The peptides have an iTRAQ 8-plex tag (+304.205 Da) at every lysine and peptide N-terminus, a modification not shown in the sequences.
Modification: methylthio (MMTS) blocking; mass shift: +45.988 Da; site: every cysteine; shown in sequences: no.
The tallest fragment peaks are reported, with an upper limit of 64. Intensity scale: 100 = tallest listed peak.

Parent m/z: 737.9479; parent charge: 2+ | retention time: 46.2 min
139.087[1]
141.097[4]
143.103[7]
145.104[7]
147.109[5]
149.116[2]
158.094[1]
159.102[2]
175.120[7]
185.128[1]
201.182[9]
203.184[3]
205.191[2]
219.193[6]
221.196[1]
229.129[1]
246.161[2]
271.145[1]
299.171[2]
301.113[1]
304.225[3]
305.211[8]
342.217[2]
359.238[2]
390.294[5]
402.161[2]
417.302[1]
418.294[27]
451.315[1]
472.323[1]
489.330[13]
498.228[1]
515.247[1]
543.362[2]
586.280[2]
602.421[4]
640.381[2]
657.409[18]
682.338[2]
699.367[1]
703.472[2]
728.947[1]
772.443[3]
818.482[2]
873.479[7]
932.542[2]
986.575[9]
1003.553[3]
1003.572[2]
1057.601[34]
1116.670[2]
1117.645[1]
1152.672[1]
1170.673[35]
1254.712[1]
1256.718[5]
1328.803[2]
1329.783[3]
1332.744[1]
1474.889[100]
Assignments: 175.120: y1; 246.161: y2; 359.238: y3; 472.323: y4; 543.362: y5; 657.409: y6; 772.443: y7; 873.479: y8; 986.575: y9; 1057.601: y10; 418.294: b1; 489.330: b2; 602.421: b3; 703.472: b4; 818.482: b5; 932.542: b6; 1003.572: b7; 1116.670: b8; 158.094: y1-17; 229.129: y2-17; 342.217: y3-17; 640.381: y6-17; 390.294: a1; 728.947: parent-18(2+); 1474.889: parent; 299.171: internal-NAL; 301.113: internal-DNA; 402.161: internal-TDNA; 305.211: whole tag
Peptide: IALTDNALIAR
Match confidence: 99%
Runners-up: none
Calculated mass: 1473.8822 Da
Precursor mass error: -0.6 ppm
Share of listed intensity explained: 70%
Backbone bonds with an ion: 10 of 10
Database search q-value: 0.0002
Protein match: Large ribosomal subunit protein uL30 (RPL7, P18124)
Position in protein: 167-177
Residues whose order the peaks leave open: none

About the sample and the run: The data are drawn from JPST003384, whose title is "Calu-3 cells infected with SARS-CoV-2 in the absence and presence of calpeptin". Taxon: Homo sapiens. Experimental condition: strain: Calu-3; material: cells. Protease for the digest: trypsin. MS instrument: TripleTOF 5600.